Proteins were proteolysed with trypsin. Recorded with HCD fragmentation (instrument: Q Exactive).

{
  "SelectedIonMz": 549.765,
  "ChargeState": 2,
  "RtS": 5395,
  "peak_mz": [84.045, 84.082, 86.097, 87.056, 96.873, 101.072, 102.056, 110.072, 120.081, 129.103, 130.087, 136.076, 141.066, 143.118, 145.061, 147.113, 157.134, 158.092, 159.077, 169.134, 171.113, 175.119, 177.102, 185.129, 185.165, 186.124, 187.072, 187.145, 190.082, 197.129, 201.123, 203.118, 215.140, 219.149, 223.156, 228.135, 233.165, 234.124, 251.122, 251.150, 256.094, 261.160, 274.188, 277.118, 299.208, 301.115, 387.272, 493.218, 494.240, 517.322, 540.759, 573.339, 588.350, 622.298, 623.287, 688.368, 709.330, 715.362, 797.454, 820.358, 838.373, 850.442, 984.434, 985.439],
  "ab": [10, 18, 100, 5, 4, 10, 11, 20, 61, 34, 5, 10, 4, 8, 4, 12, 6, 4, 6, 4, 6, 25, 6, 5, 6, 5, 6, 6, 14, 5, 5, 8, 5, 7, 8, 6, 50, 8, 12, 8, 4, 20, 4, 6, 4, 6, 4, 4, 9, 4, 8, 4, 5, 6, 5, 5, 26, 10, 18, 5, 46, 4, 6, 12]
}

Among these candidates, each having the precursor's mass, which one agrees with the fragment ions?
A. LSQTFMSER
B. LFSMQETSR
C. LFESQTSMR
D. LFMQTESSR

C.

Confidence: 0.99
Peak identities:
ion	m/z
L/I immonium	86.097
F immonium	120.081
a2	233.165
y7	838.373
y6	709.330
y1	175.119
b2	261.160
y8	985.439
E immonium	102.056
Q immonium	101.072
E-H2O immonium	84.045
y4	494.240
prec-H2O^2+	540.759
int. FE	277.118
y5	622.298
y7-H2O	820.358
y1-NH3	158.092